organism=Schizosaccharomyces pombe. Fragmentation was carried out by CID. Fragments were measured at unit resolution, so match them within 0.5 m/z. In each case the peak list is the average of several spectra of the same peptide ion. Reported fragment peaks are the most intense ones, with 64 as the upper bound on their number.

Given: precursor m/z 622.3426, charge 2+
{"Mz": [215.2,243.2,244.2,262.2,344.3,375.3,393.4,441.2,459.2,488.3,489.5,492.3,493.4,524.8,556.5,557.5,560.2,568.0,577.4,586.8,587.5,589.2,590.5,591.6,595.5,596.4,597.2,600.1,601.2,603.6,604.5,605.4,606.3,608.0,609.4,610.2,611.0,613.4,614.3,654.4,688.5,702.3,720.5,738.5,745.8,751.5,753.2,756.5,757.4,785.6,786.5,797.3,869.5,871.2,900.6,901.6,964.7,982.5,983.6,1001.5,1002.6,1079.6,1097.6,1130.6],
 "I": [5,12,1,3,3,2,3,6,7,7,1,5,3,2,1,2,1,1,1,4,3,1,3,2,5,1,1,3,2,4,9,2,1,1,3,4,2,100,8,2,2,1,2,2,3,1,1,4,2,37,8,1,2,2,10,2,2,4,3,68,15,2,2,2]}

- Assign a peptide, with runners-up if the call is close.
  LETDPSILIDK (confidence 99%)

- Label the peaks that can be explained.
  precursor-H2O 2+ 613.4
y9 1001.5
y7 785.6
y9 13C 1002.6
b2 243.2
y8 900.6
y7 13C 786.5
b4 459.2
y4 488.3
b4-H2O 441.2
a2 215.2
b7 756.5
b9 982.5
y7 2+ 393.4
y2 262.2
b3 344.3
b9-H2O 964.7
y3 375.3
b8 869.5
b7 13C 757.4
y8 13C 901.6